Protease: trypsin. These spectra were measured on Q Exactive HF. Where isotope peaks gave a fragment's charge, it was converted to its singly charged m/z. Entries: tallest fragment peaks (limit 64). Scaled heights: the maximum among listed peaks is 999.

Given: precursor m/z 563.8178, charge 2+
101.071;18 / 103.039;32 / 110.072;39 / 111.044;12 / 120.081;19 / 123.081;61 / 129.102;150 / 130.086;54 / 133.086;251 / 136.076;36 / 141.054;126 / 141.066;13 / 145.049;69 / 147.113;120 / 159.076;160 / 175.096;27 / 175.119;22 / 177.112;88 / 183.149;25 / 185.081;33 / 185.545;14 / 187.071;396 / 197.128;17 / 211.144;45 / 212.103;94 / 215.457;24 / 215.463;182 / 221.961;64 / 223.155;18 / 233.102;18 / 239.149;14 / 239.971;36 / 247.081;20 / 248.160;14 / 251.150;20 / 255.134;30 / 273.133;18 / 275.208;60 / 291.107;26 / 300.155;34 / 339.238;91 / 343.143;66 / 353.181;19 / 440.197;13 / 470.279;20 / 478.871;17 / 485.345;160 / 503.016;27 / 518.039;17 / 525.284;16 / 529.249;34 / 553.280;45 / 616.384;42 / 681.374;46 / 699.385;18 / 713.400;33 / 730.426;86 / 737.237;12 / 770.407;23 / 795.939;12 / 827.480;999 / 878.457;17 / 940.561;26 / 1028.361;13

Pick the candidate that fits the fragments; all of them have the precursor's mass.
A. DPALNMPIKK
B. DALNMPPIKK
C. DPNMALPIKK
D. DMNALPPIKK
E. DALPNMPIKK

Best fit: E

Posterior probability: 99%
Ions assigned: 129.102 is y1-H2O | 130.086 is y1-NH3 | 147.113 is y1 | 159.076 is a2 | 183.149 is internal LP-CO | 187.071 is b2 | 211.144 is internal LP | 212.103 is internal PN | 275.208 is y2 | 300.155 is b3 | 339.238 is internal PIK | 343.143 is internal PNM | 440.197 is internal PNMP | 470.279 is internal MPIK | 485.345 is y4 | 553.280 is internal PNMPI | 616.384 is y5 | 681.374 is internal PNMPIK | 713.400 is y6-NH3 | 730.426 is y6 | 827.480 is y7 | 940.561 is y8